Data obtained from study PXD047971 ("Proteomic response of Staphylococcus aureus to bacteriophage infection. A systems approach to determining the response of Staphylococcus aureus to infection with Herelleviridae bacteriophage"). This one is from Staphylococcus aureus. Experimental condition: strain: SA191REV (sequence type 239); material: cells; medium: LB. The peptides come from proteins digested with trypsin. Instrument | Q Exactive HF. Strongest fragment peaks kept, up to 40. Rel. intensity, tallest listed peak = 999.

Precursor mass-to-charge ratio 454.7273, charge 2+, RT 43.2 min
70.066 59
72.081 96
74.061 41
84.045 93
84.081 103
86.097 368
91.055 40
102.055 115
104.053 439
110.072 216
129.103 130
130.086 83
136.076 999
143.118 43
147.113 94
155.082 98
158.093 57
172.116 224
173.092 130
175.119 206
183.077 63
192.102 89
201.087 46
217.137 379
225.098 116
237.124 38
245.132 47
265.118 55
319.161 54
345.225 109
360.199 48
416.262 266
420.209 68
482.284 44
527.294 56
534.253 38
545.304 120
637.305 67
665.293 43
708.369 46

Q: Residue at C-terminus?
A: Arginine, i.e. R.

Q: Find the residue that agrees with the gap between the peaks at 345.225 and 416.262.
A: Observed 71.037, residue mass 71.037, matched to alanine (A).

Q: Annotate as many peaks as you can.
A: 175.119 y_1 +R; 345.225 y_3 +GI; 416.262 y_4 +A; 545.304 y_5 +E; 708.369 y_6 +Y; 201.087 b_2 +EA; 158.093 y_1-NH3; 527.294 y_5-H2O; 183.077 b_2-H2O; 102.055 a_1; 173.092 a_2; 84.045 Imm-E-H2O; 86.097 Imm-L/I; 136.076 Imm-Y

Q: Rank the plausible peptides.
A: EAYEAGIR, near certain

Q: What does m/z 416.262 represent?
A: The ion y_4 gives the peak at m/z 416.262; it corresponds to the last 4 residues (AGIR), charge 1+.

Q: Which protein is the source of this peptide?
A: Pyridoxal phosphate homeostasis protein (AS572_05115, A0A5S9I3I2), residues 43 to 50; the same sequence is also encoded elsewhere (other genes: 6).